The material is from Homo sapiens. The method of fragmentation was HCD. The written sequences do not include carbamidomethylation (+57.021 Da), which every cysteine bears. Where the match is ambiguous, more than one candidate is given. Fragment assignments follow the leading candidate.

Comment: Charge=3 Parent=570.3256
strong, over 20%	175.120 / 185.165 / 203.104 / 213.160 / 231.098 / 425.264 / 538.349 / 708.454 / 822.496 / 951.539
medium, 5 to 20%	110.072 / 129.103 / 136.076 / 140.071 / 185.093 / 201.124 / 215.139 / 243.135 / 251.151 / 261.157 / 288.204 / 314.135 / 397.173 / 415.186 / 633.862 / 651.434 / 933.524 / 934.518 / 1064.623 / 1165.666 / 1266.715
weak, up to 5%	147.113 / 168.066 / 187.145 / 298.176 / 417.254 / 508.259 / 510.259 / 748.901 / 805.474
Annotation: 175.120 = y1+ +R | 288.204 = y2+ +L | 425.264 = y3+ +H | 538.349 = y4+ +I | 651.434 = y5+ +L | 708.454 = y6+ +G | 822.496 = y7+ +N | 951.539 = y8+ +E | 1064.623 = y9+ +L | 1165.666 = y10+ +T | 1266.715 = y11+ +T | 633.862 = y11++ | 748.901 = y13++ +TE | 213.160 = b2+ +LV | 805.474 = y7-NH3+ | 933.524 = y8-H2O+ | 934.518 = y8-NH3+ | 185.165 = a2+ | 185.093 = internal TT-H2O | 187.145 = internal TL-CO | 201.124 = internal VT | 203.104 = internal TT | 215.139 = internal TL | 231.098 = internal TE | 243.135 = internal LE | 251.151 = internal IH | 110.072 = immonium H
Proposed peptides:
* LVTETTLENGLIHLR	99%
Share of listed intensity explained: 87%; Bond coverage: 12 of 14; From protein: DNA polymerase subunit gamma-2 (POLG2, Q9UHN1); Taxon: Homo sapiens; Neutral mass: 1707.955 Da